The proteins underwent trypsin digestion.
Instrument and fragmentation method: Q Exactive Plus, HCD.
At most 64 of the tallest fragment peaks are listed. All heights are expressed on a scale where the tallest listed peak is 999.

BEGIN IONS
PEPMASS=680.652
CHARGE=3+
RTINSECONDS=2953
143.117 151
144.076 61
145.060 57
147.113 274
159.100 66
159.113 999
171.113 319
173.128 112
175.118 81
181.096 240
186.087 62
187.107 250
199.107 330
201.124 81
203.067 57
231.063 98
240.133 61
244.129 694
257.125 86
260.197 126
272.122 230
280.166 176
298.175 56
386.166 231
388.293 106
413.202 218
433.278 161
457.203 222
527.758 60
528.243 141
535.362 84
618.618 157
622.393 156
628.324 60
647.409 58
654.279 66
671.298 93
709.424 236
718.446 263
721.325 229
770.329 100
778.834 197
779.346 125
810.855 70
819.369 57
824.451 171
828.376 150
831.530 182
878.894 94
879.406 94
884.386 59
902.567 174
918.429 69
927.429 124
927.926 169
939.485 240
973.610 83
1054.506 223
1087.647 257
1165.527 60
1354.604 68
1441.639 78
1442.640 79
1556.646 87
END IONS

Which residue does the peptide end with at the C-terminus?
Lysine (K)

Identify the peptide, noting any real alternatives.
SVPTVDSGNEDDDSSFKIK
Posterior probability: 0.99

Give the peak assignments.
m/z 145.06: internal-SG
m/z 147.11: y1
m/z 159.11: a2
m/z 171.11: internal-PT-CO
m/z 173.13: internal-TV-CO
m/z 181.10: internal-PT-H2O
m/z 187.11: b2
m/z 199.11: internal-PT
m/z 201.12: internal-TV
m/z 203.07: internal-DS
m/z 231.06: internal-DD
m/z 260.20: y2
m/z 280.17: internal-VPT-H2O
m/z 298.18: internal-VPT
m/z 388.29: y3
m/z 413.20: internal-PTVD
m/z 527.76: y9^2
m/z 535.36: y4
m/z 618.62: y17^3
m/z 622.39: y5
m/z 709.42: y6
m/z 721.33: y13^2
m/z 770.33: y14-NH3^2
m/z 778.83: y14^2
m/z 819.37: y15-H2O^2
m/z 824.45: y7
m/z 828.38: y15^2
m/z 878.89: y16^2
m/z 918.43: y17-H2O^2
m/z 927.43: y17^2
m/z 927.93: y17^2 isotope
m/z 939.49: y8
m/z 1054.51: y9
m/z 1165.53: y10-H2O
m/z 1354.60: y12
m/z 1441.64: y13
m/z 1442.64: y13 isotope
m/z 1556.65: y14